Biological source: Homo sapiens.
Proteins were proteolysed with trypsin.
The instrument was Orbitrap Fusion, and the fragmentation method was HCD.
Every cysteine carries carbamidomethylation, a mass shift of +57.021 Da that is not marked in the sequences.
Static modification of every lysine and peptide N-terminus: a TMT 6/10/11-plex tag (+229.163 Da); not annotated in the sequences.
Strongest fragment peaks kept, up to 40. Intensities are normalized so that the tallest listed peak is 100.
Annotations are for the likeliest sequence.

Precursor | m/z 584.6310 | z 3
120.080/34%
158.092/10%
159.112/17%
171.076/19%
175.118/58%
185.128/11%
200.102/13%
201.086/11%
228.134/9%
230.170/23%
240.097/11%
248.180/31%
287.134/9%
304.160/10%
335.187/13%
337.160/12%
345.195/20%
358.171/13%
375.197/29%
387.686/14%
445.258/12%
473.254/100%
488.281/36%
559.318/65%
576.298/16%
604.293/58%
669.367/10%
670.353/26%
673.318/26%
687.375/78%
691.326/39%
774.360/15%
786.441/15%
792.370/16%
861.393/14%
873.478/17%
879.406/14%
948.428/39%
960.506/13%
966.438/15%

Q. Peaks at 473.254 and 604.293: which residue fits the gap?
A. The distance between the peaks is 131.039, which fits the residue mass of methionine (M), 131.040.

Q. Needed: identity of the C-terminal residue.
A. Arginine, R.

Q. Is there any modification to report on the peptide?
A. No, there is none to report.

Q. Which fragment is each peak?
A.
  175.118 y1
  304.160 y2
  375.197 y3
  488.281 y4
  559.318 y5
  687.375 y6
  786.441 y7
  873.478 y8
  960.506 y9
  345.195 b1
  473.254 b2
  604.293 b3
  691.326 b4
  792.370 b5
  879.406 b6
  966.438 b7
  158.092 y1-NH3
  287.134 y2-NH3
  358.171 y3-NH3
  669.367 y6-H2O
  670.353 y6-NH3
  335.187 y6-H2O++
  673.318 b4-H2O
  774.360 b5-H2O
  861.393 b6-H2O
  948.428 b7-H2O
  445.258 a2
  576.298 a3
  185.128 internal AL
  200.102 internal QA
  201.086 internal AE
  228.134 internal VQ
  230.170 whole tag

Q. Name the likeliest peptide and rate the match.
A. DQMSTSSVQALAER
Assignment confidence: 99%
Other candidates: n/a